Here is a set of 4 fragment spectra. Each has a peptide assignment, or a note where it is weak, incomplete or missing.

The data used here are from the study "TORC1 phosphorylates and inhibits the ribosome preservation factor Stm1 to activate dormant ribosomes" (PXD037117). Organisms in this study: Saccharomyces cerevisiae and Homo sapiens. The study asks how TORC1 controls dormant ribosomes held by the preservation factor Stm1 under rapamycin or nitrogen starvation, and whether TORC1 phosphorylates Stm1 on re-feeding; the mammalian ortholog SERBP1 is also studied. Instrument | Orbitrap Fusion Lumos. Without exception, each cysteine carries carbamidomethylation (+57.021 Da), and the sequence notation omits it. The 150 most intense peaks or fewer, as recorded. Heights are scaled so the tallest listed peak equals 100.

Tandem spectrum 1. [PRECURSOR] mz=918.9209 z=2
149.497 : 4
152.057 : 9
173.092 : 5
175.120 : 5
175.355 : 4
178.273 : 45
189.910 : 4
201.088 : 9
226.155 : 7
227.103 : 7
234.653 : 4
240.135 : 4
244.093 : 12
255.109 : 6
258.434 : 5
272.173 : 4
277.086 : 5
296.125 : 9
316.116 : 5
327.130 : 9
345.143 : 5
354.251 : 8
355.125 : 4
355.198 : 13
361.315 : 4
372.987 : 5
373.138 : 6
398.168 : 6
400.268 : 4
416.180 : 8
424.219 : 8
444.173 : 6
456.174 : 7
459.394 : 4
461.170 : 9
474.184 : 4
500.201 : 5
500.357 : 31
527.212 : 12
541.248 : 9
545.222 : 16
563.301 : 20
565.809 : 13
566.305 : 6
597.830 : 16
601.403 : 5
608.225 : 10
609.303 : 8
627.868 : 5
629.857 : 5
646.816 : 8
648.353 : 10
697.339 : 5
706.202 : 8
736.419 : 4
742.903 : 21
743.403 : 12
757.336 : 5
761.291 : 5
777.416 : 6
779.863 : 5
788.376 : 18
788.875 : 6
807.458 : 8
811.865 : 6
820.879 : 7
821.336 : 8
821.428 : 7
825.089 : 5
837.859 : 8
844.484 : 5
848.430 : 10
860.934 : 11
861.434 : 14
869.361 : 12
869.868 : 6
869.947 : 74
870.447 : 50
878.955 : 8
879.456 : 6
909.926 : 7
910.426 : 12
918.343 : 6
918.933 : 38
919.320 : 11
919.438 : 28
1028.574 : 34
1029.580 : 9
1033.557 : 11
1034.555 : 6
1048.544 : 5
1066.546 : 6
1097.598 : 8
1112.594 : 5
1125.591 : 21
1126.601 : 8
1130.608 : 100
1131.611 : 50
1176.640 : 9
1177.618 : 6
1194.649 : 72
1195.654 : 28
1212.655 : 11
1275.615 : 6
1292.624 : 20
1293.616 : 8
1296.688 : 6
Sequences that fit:
- AEDGATPS[Phospho]PSNETPKKK [98%]
Interpreted peaks: a2 = 173.092, b2 = 201.088, int. DGA = 244.093, b3 = 316.116, a4 = 345.143, int. PKK = 354.251, b4-18 = 355.125, b4 = 373.138, a5 = 416.180, b5 = 444.173, y4 = 500.357, b6-18 = 527.212, b6 = 545.222, y11-98^2 = 597.830, y5 = 601.403, y11^2 = 646.816, y12-98^2 = 648.353, y12^2 = 697.339, y7 = 844.484, precursor-18^2 = 909.926, precursor-18^2 iso1 = 910.426, precursor^2 = 918.933, precursor^2 iso1 = 919.438, y9 = 1028.574, y9 iso1 = 1029.580, y10-98 = 1097.598, y11-98 = 1194.649, y11-98 iso1 = 1195.654, y11 = 1292.624, y11 iso1 = 1293.616

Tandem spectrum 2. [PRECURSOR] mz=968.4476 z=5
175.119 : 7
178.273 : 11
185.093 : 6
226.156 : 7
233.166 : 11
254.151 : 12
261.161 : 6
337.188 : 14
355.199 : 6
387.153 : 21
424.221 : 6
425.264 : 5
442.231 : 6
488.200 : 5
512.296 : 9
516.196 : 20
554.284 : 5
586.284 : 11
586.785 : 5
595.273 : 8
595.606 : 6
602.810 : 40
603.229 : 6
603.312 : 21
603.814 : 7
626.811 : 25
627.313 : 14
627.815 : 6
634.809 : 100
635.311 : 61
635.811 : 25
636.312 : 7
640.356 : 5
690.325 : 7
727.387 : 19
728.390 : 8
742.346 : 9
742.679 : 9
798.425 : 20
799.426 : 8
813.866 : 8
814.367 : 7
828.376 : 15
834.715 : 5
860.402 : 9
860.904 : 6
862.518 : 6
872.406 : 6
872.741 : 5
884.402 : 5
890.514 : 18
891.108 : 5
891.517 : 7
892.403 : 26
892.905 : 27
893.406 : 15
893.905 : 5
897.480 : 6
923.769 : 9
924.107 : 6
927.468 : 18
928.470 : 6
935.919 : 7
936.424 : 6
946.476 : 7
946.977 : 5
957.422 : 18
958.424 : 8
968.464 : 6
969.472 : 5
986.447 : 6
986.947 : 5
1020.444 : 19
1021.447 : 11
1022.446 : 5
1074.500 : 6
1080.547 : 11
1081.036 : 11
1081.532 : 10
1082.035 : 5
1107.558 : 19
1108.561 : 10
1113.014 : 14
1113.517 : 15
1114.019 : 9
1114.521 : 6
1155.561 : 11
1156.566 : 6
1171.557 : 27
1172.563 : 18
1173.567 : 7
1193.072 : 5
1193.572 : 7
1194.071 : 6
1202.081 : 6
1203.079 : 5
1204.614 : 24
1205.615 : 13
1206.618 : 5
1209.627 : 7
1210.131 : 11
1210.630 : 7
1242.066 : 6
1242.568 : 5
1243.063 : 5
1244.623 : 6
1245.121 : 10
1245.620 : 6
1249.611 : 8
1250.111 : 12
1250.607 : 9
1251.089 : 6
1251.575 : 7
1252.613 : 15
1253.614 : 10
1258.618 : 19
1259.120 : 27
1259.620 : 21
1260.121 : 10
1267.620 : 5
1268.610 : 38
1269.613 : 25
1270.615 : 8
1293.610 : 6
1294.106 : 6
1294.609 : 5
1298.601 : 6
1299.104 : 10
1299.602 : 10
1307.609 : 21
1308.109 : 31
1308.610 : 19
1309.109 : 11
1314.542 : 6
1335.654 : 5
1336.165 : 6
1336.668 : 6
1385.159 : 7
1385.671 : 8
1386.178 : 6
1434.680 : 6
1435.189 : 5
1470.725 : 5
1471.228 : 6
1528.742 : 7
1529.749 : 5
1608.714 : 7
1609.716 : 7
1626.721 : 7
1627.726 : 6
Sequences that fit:
- FLMECRNS[Phospho]PVTKT[Phospho]PPRDLPTIPGVTSPSSDEPPM[Oxidation]EASQSHLR [75%]
- FLMECRNS[Phospho]PVT[Phospho]KTPPRDLPTIPGVTSPSSDEPPM[Oxidation]EASQSHLR [20%]
Same sequence; the site is what is uncertain.
Interpreted peaks, taking the likeliest candidate: y1 = 175.119, int. SP = 185.093, a2 = 233.166, int. PGV = 254.151, b2 = 261.161, int. PGVT = 355.199, int. PSSD = 387.153, y3 = 425.264, int. PGVTS = 442.231, y4 = 512.296, int. PSSDE = 516.196, y10-64^2 = 554.284, y10^2 = 586.284, y10^2 iso1 = 586.785, y16^3 = 595.273, y16^3 iso1 = 595.606, y11-64^2 = 602.810, y11-64^2 iso1 = 603.312, y11-64^2 iso2 = 603.814, y11^2 = 634.809, y11^2 iso1 = 635.311, y11^2 iso2 = 635.811, y11^2 iso3 = 636.312, y5 = 640.356, y12-18^2 = 690.325, y6 = 727.387, y6 iso1 = 728.390, y21^3 = 742.346, y21^3 iso1 = 742.679, y7 = 798.425, y7 iso1 = 799.426, b13-98^2 = 813.866, b13-98^2 iso1 = 814.367, y16-64^2 = 860.402, y16-64^2 iso1 = 860.904, y16^2 = 892.403, y16^2 iso1 = 892.905, y16^2 iso2 = 893.406, y16^2 iso3 = 893.905, y8 = 927.468, y8 iso1 = 928.470, y17^2 = 935.919, y17^2 iso1 = 936.424, y18^2 = 986.447, y18^2 iso1 = 986.947, b8-98 = 1020.444, b8-98 iso1 = 1021.447, b8-98 iso2 = 1022.446, y9 = 1074.500, y10-64 = 1107.558, y10-64 iso1 = 1108.561, y21^2 = 1113.014, y21^2 iso1 = 1113.517, y21^2 iso2 = 1114.019, y21^2 iso3 = 1114.521, y10 = 1171.557, y10 iso1 = 1172.563, y10 iso2 = 1173.567, b20-98^2 = 1202.081, y11-64 = 1204.614, y11-64 iso1 = 1205.615, y11-64 iso2 = 1206.618, b20-18^2 = 1242.066, b20-18^2 iso1 = 1242.568, b20-18^2 iso2 = 1243.063, y11-17 = 1251.575, b21-98^2 = 1258.618, b21-98^2 iso1 = 1259.120, b21-98^2 iso2 = 1259.620, b21-98^2 iso3 = 1260.121, y11 = 1268.610, y11 iso1 = 1269.613, y11 iso2 = 1270.615, b21-18^2 = 1298.601, b21-18^2 iso1 = 1299.104, b21-18^2 iso2 = 1299.602, b21^2 = 1307.609, b21^2 iso1 = 1308.109, b21^2 iso2 = 1308.610, b21^2 iso3 = 1309.109, b10 = 1314.542, b23-98^2 = 1335.654, b23-98^2 iso1 = 1336.165, b23-98^2 iso2 = 1336.668, b13-98 = 1626.721, b13-98 iso1 = 1627.726

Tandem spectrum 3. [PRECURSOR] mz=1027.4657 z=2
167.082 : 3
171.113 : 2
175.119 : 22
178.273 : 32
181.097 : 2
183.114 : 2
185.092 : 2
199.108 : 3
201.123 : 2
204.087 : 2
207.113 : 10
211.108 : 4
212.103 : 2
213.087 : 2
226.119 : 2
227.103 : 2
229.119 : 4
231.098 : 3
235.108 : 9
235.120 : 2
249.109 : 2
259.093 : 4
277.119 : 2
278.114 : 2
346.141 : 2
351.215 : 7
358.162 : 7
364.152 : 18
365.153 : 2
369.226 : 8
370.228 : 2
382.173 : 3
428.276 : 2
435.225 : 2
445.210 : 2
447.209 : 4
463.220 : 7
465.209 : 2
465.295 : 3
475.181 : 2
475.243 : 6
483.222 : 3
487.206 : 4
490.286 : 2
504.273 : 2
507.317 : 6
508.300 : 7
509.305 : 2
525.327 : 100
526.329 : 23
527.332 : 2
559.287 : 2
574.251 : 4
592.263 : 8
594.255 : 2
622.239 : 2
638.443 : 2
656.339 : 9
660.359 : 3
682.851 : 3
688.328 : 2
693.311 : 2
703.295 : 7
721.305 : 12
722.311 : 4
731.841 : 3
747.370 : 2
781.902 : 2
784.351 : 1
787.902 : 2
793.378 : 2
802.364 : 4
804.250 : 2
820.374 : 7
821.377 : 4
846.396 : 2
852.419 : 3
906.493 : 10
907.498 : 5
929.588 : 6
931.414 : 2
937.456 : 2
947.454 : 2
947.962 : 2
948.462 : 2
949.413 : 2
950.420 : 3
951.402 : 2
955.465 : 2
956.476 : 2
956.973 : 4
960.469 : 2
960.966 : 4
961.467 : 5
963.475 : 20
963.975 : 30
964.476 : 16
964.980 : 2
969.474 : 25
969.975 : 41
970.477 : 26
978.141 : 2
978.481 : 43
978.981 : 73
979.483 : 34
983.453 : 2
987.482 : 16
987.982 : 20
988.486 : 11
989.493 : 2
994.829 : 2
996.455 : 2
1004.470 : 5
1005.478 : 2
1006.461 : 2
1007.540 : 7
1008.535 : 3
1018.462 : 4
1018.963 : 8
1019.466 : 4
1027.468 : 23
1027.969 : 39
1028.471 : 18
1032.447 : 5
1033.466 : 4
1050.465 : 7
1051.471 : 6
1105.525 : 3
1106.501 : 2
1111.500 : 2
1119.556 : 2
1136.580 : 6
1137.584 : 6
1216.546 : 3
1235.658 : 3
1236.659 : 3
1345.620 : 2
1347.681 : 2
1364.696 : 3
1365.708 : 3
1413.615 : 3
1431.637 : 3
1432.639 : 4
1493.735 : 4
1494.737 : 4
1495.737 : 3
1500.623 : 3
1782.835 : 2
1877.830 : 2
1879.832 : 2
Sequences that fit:
- SFEVEEVETPNST[Phospho]PPRR [80%]
- SFEVEEVETPNS[Phospho]TPPRR [20%]
Same sequence; the site is what is uncertain.
Interpreted peaks, taking the likeliest candidate: int. TP-28 = 171.113, y1 = 175.119, int. TP-18 = 181.097, int. TP = 199.108, int. EV-28 = 201.123, a2 = 207.113, int. EV-18 = 211.108, int. PN = 212.103, int. ET-18 = 213.087, int. EV = 229.119, int. ET = 231.098, b2 = 235.108, int. EE = 259.093, int. FE = 277.119, b3-18 = 346.141, int. PPR = 351.215, int. EVE = 358.162, b3 = 364.152, b3 iso1 = 365.153, y3 = 428.276, a4 = 435.225, b4-18 = 445.210, b4 = 463.220, int. EVEE = 487.206, y9-98^2 = 504.273, y4-18 = 507.317, y4-17 = 508.300, y4-17 iso1 = 509.305, y4 = 525.327, y4 iso1 = 526.329, y4 iso2 = 527.332, b5-18 = 574.251, b5 = 592.263, y12-98^2 = 682.851, y5-18 = 688.328, a6 = 693.311, b6-18 = 703.295, b6 = 721.305, b6 iso1 = 722.311, y12^2 = 731.841, y13-98^2 = 747.370, y6 = 793.378, b7-18 = 802.364, b7 = 820.374, b7 iso1 = 821.377, y8-98 = 906.493, y8-98 iso1 = 907.498, b8-18 = 931.414, b8 = 949.413, precursor-98^2 = 978.481, precursor-98^2 iso1 = 978.981, precursor-98^2 iso2 = 979.483, y8 = 1004.470, y8 iso1 = 1005.478, y9-98 = 1007.540, y9-98 iso1 = 1008.535, precursor-18^2 = 1018.462, precursor-17^2 = 1018.963, precursor-17^2 iso1 = 1019.466, precursor^2 = 1027.468, precursor^2 iso1 = 1027.969, precursor^2 iso2 = 1028.471, b9-18 = 1032.447, b9-18 iso1 = 1033.466, b9 = 1050.465, b9 iso1 = 1051.471, y9 = 1105.525, y10-98 = 1136.580, y10-98 iso1 = 1137.584, y10-18 = 1216.546, y11-98 = 1235.658, y11-98 iso1 = 1236.659, y12-98 = 1364.696, y12-98 iso1 = 1365.708, b13-98 = 1431.637, b13-98 iso1 = 1432.639, y13-98 = 1493.735, y13-98 iso1 = 1494.737, y13-98 iso2 = 1495.737, b16 = 1879.832

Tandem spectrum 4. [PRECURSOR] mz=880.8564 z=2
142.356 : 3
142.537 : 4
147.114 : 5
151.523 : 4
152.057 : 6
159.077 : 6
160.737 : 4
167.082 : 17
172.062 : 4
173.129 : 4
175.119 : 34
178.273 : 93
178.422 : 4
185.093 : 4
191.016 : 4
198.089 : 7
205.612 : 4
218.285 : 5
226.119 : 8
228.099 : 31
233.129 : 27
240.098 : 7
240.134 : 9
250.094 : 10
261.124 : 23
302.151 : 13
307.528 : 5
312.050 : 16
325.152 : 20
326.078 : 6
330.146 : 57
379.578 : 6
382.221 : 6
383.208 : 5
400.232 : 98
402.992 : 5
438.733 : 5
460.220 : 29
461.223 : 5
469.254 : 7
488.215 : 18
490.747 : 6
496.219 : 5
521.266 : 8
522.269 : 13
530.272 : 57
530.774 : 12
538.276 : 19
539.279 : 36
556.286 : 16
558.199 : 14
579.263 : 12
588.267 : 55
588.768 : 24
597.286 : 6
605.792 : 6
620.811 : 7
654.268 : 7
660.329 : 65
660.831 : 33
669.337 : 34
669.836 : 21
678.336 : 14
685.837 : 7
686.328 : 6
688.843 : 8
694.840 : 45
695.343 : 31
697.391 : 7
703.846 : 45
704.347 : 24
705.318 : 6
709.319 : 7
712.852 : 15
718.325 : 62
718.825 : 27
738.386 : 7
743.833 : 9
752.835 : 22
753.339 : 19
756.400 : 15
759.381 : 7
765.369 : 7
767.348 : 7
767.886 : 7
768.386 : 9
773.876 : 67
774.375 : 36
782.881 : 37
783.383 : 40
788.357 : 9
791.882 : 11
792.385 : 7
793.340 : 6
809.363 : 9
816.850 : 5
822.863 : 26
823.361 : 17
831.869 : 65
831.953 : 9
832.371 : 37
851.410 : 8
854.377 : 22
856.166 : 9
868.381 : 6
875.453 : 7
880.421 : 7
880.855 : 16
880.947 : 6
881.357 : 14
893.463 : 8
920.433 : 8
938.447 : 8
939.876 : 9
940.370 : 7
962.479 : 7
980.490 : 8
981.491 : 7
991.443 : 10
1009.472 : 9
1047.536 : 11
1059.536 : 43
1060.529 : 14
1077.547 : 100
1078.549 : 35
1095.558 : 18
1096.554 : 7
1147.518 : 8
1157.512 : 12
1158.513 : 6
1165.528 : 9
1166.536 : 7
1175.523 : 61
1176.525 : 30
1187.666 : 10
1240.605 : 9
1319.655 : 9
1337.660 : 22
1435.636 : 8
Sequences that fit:
- SAS[Phospho]PYPSHSLSS[Phospho]PQR [95%]
Interpreted peaks: b2 = 159.077, int. PS-18 = 167.082, y1 = 175.119, int. PS = 185.093, int. PQ = 226.119, b3-98 = 228.099, int. PY-28 = 233.129, int. PY = 261.124, b4-98 = 325.152, b3 = 326.078, y3-18 = 382.221, y3-17 = 383.208, y3 = 400.232, y4-98 = 469.254, b5-98 = 488.215, y9-98^2 = 490.747, y8^2 = 496.219, int. PSHSL = 522.269, y10-98^2 = 539.279, y5-98 = 556.286, y10-18^2 = 579.263, y10^2 = 588.267, y10^2 iso1 = 588.768, y11-98^2 = 620.811, y5 = 654.268, y12-98^2 = 669.337, y12-98^2 iso1 = 669.836, y12-18^2 = 709.319, y12^2 = 718.325, y12^2 iso1 = 718.825, y13-98^2 = 752.835, y13-98^2 iso1 = 753.339, y7-98 = 756.400, y6 = 767.348, y14-98^2 = 788.357, b8-98 = 809.363, precursor-98^2 = 831.869, precursor-98^2 iso1 = 832.371, y7 = 854.377, precursor^2 = 880.855, precursor^2 iso1 = 881.357, y8-98 = 893.463, y9-98 = 980.490, y9-98 iso1 = 981.491, y8 = 991.443, b10-98 = 1009.472, y10-98 = 1077.547, y10-98 iso1 = 1078.549, y10-18 = 1157.512, y10-18 iso1 = 1158.513, y10 = 1175.523, y10 iso1 = 1176.525, y11-98 = 1240.605, y12-98 = 1337.660, y12 = 1435.636